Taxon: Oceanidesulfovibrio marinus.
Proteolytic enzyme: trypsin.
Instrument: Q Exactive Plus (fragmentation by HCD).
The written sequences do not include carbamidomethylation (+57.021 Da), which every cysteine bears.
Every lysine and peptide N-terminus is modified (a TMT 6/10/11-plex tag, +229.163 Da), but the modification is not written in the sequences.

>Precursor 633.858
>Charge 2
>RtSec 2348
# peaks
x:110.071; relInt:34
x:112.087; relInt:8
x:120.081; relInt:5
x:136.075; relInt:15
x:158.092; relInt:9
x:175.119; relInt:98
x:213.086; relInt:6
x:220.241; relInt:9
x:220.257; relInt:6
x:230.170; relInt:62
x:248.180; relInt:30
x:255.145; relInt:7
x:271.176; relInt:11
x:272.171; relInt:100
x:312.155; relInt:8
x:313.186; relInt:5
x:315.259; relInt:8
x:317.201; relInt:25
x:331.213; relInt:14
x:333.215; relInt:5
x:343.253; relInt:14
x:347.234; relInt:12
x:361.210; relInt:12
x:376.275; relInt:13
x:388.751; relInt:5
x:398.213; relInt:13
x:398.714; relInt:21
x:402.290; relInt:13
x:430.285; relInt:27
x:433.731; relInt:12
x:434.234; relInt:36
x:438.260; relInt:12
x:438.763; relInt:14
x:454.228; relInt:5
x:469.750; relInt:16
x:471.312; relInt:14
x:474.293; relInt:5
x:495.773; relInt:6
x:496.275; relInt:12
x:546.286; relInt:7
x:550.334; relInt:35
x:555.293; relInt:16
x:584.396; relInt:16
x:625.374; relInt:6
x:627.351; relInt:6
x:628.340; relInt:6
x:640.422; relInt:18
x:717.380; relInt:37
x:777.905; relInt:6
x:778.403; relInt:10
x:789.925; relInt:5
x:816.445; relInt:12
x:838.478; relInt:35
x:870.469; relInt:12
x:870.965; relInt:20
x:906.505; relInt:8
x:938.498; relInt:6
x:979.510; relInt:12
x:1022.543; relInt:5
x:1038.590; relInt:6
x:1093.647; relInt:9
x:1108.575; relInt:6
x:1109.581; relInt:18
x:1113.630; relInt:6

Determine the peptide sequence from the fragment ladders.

Charge 2+ and m/z 633.858 put the neutral mass of the precursor at 1265.701 Da.

Series: y; read from: C-terminus; start: water plus a proton (19.018):
y1 175.119: +156.101 = R
y 550.334: +375.215 = an unresolved gap
y 906.505: +356.171 = an unresolved gap
The gap from the last y ion to the whole peptide (MH+) is 360.20, which corresponds to M with the terminal +229.16

The b-ion series, read from the N-terminus, with a start of 1.007 (one proton):
b1 361.210: +360.203 = M with the terminal +229.16
b2 474.293: +113.083 = L/I
b4 717.380: +243.087 = possibly D + Q, or E + N, or G + W
b5 816.445: +99.065 = V
b6 979.510: +163.065 = Y
MH+ less water exceeds the last b ion by 269.19, corresponding to possibly L/I + R

Between the cleavages of b 979.510 and y 175.119, by the precursor mass: 113.09 = L/I

Partial sequence: ML<243.087>VYLR. I and L are not distinguished.

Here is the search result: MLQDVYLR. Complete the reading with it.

Gap 243.087 -> QD (243.086)
Its calculated mass is 1265.700 Da, and the precursor gives 1265.701.

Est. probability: 0.99
Interpreted peaks:
- 112.087: imm. R-NH3
- 136.075: imm. Y
- 158.092: y1-NH3
- 175.119: y1
- 230.170: whole tag
- 271.176: y2-NH3
- 333.215: a1
- 361.210: b1
- 474.293: b2
- 550.334: y4
- 717.380: b4
- 816.445: b5
- 906.505: y7
- 979.510: b6